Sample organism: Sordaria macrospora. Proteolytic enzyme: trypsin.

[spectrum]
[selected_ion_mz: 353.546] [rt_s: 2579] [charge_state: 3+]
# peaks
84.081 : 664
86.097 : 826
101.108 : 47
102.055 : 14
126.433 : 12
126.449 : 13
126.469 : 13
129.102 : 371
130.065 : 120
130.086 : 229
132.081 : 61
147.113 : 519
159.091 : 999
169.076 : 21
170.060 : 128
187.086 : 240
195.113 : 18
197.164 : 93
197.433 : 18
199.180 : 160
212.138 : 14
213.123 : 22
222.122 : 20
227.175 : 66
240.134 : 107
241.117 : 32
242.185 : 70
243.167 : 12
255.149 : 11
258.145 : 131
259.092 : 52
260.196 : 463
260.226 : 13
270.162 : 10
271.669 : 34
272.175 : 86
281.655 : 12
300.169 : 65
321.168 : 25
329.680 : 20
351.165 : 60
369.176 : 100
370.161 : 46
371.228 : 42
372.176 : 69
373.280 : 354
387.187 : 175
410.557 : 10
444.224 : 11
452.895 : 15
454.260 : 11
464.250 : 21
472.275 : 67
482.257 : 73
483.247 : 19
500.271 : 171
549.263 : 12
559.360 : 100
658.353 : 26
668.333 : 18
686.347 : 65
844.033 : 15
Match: KEELWILK, probability 99%
PTMs: none | Formula: C51H83N11O13 | Theoretical neutral mass: 1057.6172 Da | Intensity explained: 85% | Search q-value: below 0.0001 | Protein: Protein kinase domain-containing protein (SMACR_02970, A0A8S9A330) | Location: 250-257 | Neutral mass: 1057.616 Da | Residues the ladder does not order: K1-E2
Marked peaks: 84.081 = Imm-K-NH3 | 86.097 = Imm-L/I | 101.108 = a1 | 102.055 = Imm-E | 129.102 = y1-H2O | 130.086 = y1-NH3 | 147.113 = y1 | 159.091 = Imm-W | 199.180 = int. IL-CO | 227.175 = int. IL | 240.134 = b2-H2O | 241.117 = b2-NH3 | 242.185 = y2-H2O | 243.167 = y2-NH3 | 258.145 = b2 | 259.092 = int. EE | 260.196 = y2 | 271.669 = y4-NH3^2 | 272.175 = int. LW-CO | 300.169 = int. LW | 369.176 = b3-H2O | 370.161 = b3-NH3 | 372.176 = int. EEL | 373.280 = y3 | 387.187 = b3 | 472.275 = a4 | 482.257 = b4-H2O | 483.247 = b4-NH3 | 500.271 = b4 | 559.360 = y4 | 658.353 = a5 | 668.333 = b5-H2O | 686.347 = b5